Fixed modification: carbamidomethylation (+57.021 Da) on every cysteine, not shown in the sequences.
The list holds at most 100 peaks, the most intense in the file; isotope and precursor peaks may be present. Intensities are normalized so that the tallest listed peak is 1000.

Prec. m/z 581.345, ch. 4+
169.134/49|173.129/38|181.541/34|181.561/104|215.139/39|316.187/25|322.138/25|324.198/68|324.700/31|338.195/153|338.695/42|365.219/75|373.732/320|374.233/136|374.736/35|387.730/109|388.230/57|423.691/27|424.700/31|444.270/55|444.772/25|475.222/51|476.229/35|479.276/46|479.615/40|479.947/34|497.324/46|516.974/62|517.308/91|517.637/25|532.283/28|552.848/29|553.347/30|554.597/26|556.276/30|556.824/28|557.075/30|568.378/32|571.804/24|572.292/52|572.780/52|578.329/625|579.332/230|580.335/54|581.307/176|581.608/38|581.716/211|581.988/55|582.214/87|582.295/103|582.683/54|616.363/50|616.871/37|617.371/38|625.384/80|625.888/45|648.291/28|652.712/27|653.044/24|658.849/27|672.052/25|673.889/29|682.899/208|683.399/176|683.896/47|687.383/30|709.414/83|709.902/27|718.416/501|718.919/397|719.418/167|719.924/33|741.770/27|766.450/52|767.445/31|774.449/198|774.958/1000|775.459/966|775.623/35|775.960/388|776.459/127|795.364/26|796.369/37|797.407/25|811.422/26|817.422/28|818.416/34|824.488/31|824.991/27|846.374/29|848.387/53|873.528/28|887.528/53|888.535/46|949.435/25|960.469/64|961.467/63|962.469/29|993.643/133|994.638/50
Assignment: VPIGPNPVLADQQPLSKPKPVK, almost certain
Mods: none | Theoretical neutral mass: 2321.3471 Da | Matched intensity: 66% | Cleavages seen: 11 of 21 | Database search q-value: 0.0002 | Source protein: Env polypeptide (Q61975) | Stretches of unproven order: I3-G4, P5-N6, P14-K17, P18-K22
What each peak is:
568.378  y5
993.643  y9
497.324  y9²⁺
625.384  y11²⁺
682.899  y12²⁺
718.416  y13²⁺
479.276  y13³⁺
774.958  y14²⁺
516.974  y14³⁺
824.488  y15²⁺
652.712  y18³⁺
709.414  y20³⁺
741.770  y21³⁺
578.329  b6
774.449  b8
887.528  b9
673.889  y12-H2O²⁺
709.902  y13-NH3²⁺
766.450  y14-NH3²⁺
169.134  a2
365.219  int PIGP
479.615  y13³⁺ 13C
479.947  y13³⁺ 13C2
517.308  y14³⁺ 13C
579.332  b6 13C
580.335  b6 13C2
625.888  y11²⁺ 13C
653.044  y18³⁺ 13C
683.399  y12²⁺ 13C
683.896  y12²⁺ 13C2
718.919  y13²⁺ 13C
719.418  y13²⁺ 13C2
719.924  y13²⁺ 13C3
775.459  y14²⁺ 13C
775.960  y14²⁺ 13C2
776.459  y14²⁺ 13C3
824.991  y15²⁺ 13C
888.535  b9 13C
994.638  y9 13C

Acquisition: Species sampled: Mus musculus. Urea lysis, TCEP reduction, iodoacetamide alkylation, overnight trypsin digestion, C18 ZipTip desalting; nano-LC C18 50 cm column, 190 min gradient, Orbitrap Fusion Eclipse, positive mode, data-dependent HCD, label-free. Recorded for this sample: strain: immortalized bone-marrow-derived macrophages (iBMDM); material: cells; genotype: AOAH knockout; treatment: Pam3CSK4 priming then transfected Kdo2-lipid A (double stimulation); time: 6 h priming then 24 h transfection. Cleavage enzyme: trypsin. Spectra were acquired by HCD fragmentation.